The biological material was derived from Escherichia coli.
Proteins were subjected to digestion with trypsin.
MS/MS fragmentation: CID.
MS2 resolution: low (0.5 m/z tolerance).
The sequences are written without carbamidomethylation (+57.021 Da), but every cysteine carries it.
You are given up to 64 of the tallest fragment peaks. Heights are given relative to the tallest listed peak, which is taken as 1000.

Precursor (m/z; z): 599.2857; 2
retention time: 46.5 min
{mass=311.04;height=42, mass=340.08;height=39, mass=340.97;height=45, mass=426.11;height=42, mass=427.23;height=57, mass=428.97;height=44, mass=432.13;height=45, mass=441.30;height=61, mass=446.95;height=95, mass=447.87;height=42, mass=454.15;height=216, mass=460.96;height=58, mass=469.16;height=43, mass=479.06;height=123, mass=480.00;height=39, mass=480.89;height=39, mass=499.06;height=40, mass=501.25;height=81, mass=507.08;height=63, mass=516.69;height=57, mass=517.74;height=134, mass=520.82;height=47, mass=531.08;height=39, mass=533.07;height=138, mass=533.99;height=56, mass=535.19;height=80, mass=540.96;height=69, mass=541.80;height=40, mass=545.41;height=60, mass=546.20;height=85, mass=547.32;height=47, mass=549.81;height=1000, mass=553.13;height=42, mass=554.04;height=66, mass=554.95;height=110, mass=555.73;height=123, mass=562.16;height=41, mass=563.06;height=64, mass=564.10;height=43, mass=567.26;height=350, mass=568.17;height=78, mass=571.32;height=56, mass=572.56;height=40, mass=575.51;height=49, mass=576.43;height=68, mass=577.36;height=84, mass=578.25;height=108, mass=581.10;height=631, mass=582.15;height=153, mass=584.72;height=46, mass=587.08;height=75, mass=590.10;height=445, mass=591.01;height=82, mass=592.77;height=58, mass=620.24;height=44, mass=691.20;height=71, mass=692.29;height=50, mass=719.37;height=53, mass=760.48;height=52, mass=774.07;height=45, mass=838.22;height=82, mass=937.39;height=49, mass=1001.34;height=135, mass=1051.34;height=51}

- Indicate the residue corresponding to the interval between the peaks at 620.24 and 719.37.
  Observed difference: 99.13. Matching residue: valine (V). Residue mass: 99.07.

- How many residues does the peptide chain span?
  Residues: 10.

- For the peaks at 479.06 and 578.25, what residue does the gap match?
  It works out to 99.19, which fits valine (V) (residue mass 99.07).

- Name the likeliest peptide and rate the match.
  VPYM(ox)LVCGDK (almost certain)

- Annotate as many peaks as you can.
  y4+: 479.06
y4+ 13C: 480.00
y8++: 501.25
b4+: 507.08
y9++: 549.81
y5+: 578.25
p-H2O++: 590.10
b5+: 620.24
y6+: 691.20
b6+: 719.37
y7+: 838.22
y8+: 1001.34
b9+: 1051.34